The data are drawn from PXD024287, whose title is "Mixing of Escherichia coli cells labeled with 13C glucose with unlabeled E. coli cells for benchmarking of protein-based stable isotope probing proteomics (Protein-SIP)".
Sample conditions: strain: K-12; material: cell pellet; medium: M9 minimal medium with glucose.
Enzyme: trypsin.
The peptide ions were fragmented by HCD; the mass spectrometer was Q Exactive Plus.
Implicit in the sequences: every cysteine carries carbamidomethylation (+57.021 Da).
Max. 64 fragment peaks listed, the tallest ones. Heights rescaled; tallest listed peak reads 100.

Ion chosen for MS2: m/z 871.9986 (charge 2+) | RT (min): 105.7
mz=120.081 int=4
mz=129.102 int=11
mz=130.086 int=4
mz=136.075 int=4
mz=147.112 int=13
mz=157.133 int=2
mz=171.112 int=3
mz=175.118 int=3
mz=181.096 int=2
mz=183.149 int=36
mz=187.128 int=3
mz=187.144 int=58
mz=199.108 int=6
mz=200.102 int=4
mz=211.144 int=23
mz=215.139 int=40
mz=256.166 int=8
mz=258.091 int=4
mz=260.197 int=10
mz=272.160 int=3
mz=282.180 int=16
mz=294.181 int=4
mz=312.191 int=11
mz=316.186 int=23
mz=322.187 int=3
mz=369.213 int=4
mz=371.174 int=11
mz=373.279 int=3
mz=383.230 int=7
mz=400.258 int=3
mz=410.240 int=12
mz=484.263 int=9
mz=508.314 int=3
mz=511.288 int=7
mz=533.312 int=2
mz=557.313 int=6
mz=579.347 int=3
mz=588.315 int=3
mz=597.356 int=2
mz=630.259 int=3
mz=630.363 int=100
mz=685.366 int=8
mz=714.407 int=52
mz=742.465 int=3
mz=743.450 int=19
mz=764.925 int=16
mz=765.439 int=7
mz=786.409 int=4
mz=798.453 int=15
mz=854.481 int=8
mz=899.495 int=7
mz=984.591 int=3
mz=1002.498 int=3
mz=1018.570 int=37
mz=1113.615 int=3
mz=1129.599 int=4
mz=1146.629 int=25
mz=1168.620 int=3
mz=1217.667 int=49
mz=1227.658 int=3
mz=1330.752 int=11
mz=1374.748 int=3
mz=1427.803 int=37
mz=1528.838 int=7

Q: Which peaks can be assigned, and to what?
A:
y1	147.112
y2	260.197
y3	373.279
y4	533.312
y5	630.363
y6	743.450
y8	1018.570
y9	1146.629
y10	1217.667
y11	1330.752
y12	1427.803
y12 2+	714.407
y13	1528.838
y13 2+	764.925
b2	215.139
b3	316.186
b6	597.356
b10	1113.615
y1-H2O	129.102
y1-NH3	130.086
y9-NH3	1129.599
b5-H2O	508.314
b6-H2O	579.347
b8-H2O	854.481
a2	187.144
internal-TP-CO	171.112
internal-TP-H2O	181.096
internal-PI-CO	183.149
internal-TP	199.108
internal-AQ	200.102
internal-PI	211.144
internal-PC	258.091
internal-PIA	282.180
internal-ITP-H2O	294.181
internal-ITP	312.191
internal-IPC	371.174
internal-TPIA	383.230
internal-PIAQ	410.240
internal-PIAQFQ	685.366
immonium F	120.081

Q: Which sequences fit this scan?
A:
1. TITPIAQFQIPCLIK 0.99

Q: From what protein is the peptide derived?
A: Bifunctional aspartokinase/homoserine dehydrogenase 1 (thrA, P00561), residues 269 to 283.

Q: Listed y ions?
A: y1, y2, y3, y4, y5, y6, y8, y9, y10, y11, y12 and y13.

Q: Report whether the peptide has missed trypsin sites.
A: Zero.

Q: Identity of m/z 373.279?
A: Ion y3 is the peak at m/z 373.279: the last 3 residues (LIK), charge 1+.